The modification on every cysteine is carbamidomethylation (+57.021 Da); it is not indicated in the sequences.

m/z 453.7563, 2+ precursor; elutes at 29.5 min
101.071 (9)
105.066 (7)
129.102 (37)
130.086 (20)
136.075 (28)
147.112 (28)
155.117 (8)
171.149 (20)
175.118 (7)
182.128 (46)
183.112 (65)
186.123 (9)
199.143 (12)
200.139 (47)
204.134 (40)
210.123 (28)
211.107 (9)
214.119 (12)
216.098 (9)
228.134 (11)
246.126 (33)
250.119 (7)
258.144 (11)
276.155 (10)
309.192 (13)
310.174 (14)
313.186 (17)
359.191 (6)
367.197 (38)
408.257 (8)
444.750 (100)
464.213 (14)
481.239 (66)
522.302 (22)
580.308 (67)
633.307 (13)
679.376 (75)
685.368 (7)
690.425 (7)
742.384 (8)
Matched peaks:
a1: 101.071
y1-H2O: 129.102
y1-NH3: 130.086
Y immonium: 136.075
y1: 147.112
VV-CO internal: 171.149
y2-H2O: 186.123
VV internal: 199.143
a2: 200.139
y2: 204.134
b2-H2O: 210.123
b2-NH3: 211.107
VN internal: 214.119
b2: 228.134
b3-H2O: 309.192
b3-NH3: 310.174
VVN internal: 313.186
y3: 367.197
b4-H2O: 408.257
p-H2O²⁺: 444.750
y4-NH3: 464.213
y4: 481.239
b5-H2O: 522.302
y5: 580.308
y6: 679.376
b6-H2O: 685.368
b7-H2O: 742.384
Likeliest peptide: QVVVNYGK
ID confidence: high, 99%
Runners-up: nothing close
Mods: none
Monoisotopic mass: 905.4971 Da
Precursor mass error: +1.1 ppm
Share of listed intensity explained: 77%
Bond coverage: 6 of 7
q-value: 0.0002
Organism: Marchantia polymorpha
Residues the ladder does not order: Q1-V2

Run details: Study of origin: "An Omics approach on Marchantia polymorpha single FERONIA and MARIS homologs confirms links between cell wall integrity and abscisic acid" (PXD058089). The sample was taken from Marchantia polymorpha. The sample: run type: fraction series; material: thallus with rhizoids; pooled conditions: Tak-1, Tak-2, Mpfer-1, Mpmri-1; extract: strong cation exchange fractionation; fraction: SCX fraction 5. Proteins were proteolysed with trypsin. The instrument in this experiment was Q Exactive Plus; ions were fragmented by HCD.